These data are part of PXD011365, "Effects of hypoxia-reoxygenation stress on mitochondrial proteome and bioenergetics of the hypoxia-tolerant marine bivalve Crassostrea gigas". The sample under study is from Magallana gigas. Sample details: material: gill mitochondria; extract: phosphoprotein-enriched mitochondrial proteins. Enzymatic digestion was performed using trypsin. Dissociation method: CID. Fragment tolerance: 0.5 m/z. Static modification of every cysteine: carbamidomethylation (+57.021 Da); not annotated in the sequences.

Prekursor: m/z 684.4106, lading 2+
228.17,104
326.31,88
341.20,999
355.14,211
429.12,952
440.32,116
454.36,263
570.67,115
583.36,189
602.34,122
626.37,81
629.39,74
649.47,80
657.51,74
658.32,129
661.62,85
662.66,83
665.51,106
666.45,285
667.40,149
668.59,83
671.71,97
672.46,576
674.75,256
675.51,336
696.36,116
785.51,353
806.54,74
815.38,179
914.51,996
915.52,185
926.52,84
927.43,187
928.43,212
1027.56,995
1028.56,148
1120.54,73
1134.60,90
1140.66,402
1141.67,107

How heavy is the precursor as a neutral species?
In daltons, 1366.807, from (m/z − 1.00728) × 2.

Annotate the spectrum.
672.46: y6
785.51: y7 +L
914.51: y8 +E
1027.56: y9 +I
1140.66: y10 +L
228.17: b2 +NL
341.20: b3 +L
454.36: b4 +I
583.36: b5 +E
696.36: b6 +L
1134.60: b10
675.51: precursor-18^2
915.52: y8 iso1
1028.56: y9 iso1
1141.67: y10 iso1

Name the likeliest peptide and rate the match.
1) NLLIELPVELSK	near certain

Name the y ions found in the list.
y6, y7, y8, y9 and y10.

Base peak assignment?
m/z 341.20 = b3; the first 3 residues (NLL), charge 1+.